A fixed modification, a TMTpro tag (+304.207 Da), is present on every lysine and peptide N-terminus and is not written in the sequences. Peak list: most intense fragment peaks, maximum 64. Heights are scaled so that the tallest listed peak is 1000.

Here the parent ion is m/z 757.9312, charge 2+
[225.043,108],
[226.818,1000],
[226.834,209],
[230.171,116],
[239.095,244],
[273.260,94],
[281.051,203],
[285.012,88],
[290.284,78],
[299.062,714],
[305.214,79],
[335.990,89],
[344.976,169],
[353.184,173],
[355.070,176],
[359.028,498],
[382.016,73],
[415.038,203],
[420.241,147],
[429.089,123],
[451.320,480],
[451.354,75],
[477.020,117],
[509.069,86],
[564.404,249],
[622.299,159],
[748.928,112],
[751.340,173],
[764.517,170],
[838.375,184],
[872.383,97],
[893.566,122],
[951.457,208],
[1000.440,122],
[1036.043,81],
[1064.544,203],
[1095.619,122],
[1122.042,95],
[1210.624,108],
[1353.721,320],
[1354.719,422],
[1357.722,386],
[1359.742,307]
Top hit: DSDESILK, probability 99%
Precursor mass error: -0.4 ppm
Explained intensity: 27%
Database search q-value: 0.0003
From protein: Putative adenylate cyclase (cyaA10, Q6MJU7)
Species: Bdellovibrio bacteriovorus
Observed mass: 1513.848 Da
Order taken from the database: S2-D3
Matched peaks:
[225.043,108] (unassigned),
[226.818,1000] (unassigned),
[226.834,209] (unassigned),
[230.171,116] (unassigned),
[239.095,244] (unassigned),
[273.260,94] (unassigned),
[281.051,203] (unassigned),
[285.012,88] (unassigned),
[290.284,78] (unassigned),
[299.062,714] (unassigned),
[305.214,79] (whole tag),
[335.990,89] (unassigned),
[344.976,169] (unassigned),
[353.184,173] (unassigned),
[355.070,176] (unassigned),
[359.028,498] (unassigned),
[382.016,73] (unassigned),
[415.038,203] (unassigned),
[420.241,147] (b1+),
[429.089,123] (unassigned),
[451.320,480] (y1+),
[451.354,75] (unassigned),
[477.020,117] (unassigned),
[509.069,86] (unassigned),
[564.404,249] (y2+),
[622.299,159] (b3+),
[748.928,112] (parent-H2O++),
[751.340,173] (b4+),
[764.517,170] (y4+),
[838.375,184] (b5+),
[872.383,97] (unassigned),
[893.566,122] (y5+),
[951.457,208] (b6+),
[1000.440,122] (unassigned),
[1036.043,81] (unassigned),
[1064.544,203] (b7+),
[1095.619,122] (y7+),
[1122.042,95] (unassigned),
[1210.624,108] (unassigned),
[1353.721,320] (unassigned),
[1354.719,422] (unassigned),
[1357.722,386] (unassigned),
[1359.742,307] (unassigned)

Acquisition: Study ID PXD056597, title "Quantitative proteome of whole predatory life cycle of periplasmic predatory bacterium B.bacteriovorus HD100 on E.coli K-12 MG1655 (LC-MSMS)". Sample organism: Bdellovibrio bacteriovorus HD100. Sample details: strain: HD100 and K-12 MG1655; material: cell pellet; genotype: wild type; medium: Ca/HEPES buffer. The digestion used trypsin. Measurements were performed with Orbitrap Fusion Lumos as the instrument.